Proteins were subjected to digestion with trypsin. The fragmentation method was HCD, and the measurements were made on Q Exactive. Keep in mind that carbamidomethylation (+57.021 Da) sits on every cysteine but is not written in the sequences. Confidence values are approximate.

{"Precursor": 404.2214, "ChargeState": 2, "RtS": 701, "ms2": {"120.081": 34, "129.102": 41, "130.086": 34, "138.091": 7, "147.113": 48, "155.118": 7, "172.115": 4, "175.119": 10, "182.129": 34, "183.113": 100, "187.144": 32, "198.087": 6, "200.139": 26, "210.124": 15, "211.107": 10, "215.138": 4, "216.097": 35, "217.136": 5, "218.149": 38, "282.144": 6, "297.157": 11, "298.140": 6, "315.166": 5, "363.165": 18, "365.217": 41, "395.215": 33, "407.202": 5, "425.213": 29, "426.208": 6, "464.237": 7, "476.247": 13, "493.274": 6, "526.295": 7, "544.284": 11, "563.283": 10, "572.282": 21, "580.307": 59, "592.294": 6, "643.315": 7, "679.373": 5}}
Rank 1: QVSQFAK, 99%
Modifications: none | Calculated monoisotopic mass: 806.4287 Da | Share of listed intensity explained: 69% | Bonds covered: 6 of 6 | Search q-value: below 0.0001 | Observed mass: 806.428 Da
Fragment matches: 120.081 = imm F; 129.102 = y(1)-H2O; 130.086 = y(1)-NH3; 147.113 = y(1); 198.087 = int SQ-H2O; 200.139 = a(2); 210.124 = b(2)-H2O; 211.107 = b(2)-NH3; 216.097 = int SQ; 218.149 = y(2); 282.144 = y(5)-NH3(2+); 297.157 = b(3)-H2O; 298.140 = b(3)-NH3; 315.166 = b(3); 363.165 = int SQF; 365.217 = y(3); 395.215 = prec-H2O(2+); 425.213 = b(4)-H2O; 476.247 = y(4)-NH3; 493.274 = y(4); 563.283 = y(5)-NH3; 572.282 = b(5)-H2O; 580.307 = y(5); 643.315 = b(6)-H2O; 679.373 = y(6)